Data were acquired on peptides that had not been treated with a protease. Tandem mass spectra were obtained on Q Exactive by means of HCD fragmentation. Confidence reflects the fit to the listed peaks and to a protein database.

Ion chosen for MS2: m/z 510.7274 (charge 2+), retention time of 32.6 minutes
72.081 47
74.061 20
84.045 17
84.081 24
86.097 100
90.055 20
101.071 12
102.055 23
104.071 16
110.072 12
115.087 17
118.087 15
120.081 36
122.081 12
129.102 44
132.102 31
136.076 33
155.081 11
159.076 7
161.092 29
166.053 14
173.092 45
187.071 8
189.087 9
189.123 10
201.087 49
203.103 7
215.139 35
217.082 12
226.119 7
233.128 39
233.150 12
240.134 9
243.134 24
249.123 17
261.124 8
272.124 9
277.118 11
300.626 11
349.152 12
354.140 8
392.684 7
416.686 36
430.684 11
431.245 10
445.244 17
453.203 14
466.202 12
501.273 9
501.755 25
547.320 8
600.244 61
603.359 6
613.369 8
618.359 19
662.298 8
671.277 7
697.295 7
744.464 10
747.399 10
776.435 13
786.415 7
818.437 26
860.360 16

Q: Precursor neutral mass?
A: Taking the proton mass 1.00728 off the m/z and then multiplying by 2 gives 1019.440 Da.

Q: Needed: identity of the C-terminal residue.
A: The residue is alanine (A).

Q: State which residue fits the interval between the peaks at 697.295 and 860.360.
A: Peak-to-peak difference 163.065; matches tyrosine (Y), residue mass 163.063.

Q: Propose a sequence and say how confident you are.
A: SEHVM[Oxidation]PYAA (0.99)

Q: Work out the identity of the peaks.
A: imm. V = 72.08; imm. E-H2O = 84.05; y1 = 90.06; imm. E = 102.06; imm. H = 110.07; imm. Y = 136.08; y2 = 161.09; a2 = 189.09; b2 = 217.08; b5^2 = 300.63; b6^2 = 349.15; b3 = 354.14; b7^2 = 430.68; b8^2 = 466.20; b5 = 600.24; b6 = 697.30; b7 = 860.36

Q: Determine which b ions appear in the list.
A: b2, b3, b5, b6, b7 and b8.